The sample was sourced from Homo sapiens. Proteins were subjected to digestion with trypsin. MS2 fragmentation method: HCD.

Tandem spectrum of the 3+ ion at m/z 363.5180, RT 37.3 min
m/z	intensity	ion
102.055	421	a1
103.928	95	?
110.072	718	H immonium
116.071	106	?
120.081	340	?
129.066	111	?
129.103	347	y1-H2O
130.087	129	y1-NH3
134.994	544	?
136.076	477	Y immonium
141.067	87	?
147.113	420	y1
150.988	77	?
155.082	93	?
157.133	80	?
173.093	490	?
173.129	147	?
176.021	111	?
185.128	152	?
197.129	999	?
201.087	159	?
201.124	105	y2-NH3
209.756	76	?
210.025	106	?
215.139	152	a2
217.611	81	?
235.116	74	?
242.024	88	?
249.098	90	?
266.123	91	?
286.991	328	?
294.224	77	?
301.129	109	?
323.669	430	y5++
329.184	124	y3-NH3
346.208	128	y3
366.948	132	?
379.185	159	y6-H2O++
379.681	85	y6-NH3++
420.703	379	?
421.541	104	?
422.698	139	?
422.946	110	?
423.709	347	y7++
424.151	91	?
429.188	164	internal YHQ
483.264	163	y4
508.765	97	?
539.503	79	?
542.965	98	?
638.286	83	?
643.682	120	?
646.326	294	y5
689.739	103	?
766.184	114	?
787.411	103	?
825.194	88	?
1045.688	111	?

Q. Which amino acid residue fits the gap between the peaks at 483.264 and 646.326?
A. The gap comes to 163.062. The residue that fits is tyrosine (Y), residue mass 163.063.

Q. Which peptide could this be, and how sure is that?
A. ELAEYHQAK
Certainty: 99%